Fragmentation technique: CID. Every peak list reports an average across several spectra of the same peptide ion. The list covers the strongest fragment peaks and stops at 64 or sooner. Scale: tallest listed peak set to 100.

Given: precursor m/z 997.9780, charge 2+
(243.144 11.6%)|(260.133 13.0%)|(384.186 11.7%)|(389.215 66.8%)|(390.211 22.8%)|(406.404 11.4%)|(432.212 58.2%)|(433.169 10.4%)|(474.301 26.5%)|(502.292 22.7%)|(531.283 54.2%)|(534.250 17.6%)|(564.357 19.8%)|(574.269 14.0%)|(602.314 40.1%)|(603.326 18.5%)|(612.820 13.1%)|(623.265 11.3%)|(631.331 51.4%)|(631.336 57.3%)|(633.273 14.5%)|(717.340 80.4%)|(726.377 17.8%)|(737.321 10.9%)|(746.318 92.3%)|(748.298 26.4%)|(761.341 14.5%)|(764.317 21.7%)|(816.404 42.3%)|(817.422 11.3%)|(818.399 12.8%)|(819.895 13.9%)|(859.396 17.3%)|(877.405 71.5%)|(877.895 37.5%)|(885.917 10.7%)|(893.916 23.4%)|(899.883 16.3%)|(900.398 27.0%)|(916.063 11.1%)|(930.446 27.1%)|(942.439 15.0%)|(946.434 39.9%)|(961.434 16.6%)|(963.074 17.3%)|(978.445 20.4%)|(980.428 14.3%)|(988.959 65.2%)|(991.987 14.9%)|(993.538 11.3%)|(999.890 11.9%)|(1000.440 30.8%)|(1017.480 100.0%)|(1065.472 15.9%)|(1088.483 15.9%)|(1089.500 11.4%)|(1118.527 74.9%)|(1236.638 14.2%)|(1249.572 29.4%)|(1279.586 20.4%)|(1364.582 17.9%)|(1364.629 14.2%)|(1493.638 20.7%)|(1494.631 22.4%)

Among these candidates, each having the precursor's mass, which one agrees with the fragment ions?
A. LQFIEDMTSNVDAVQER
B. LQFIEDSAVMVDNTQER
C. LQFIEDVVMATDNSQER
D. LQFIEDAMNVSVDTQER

A fits best.

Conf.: 99%
Ion assignments: 389.22 = b3, 390.21 = b3 13C, 432.21 = y3, 474.30 = a4, 502.29 = b4, 531.28 = y4, 602.31 = y5, 603.33 = y5 13C, 631.34 = b5, 717.34 = y6, 816.40 = y7, 817.42 = y7 13C, 859.40 = b7-18, 877.41 = b7, 930.45 = y8, 961.43 = b8-17, 978.45 = b8, 988.96 = precursor-18(2+), 1000.44 = y9-17, 1017.48 = y9, 1065.47 = b9, 1118.53 = y10, 1249.57 = y11, 1364.58 = y12, 1493.64 = y13, 1494.63 = y13 13C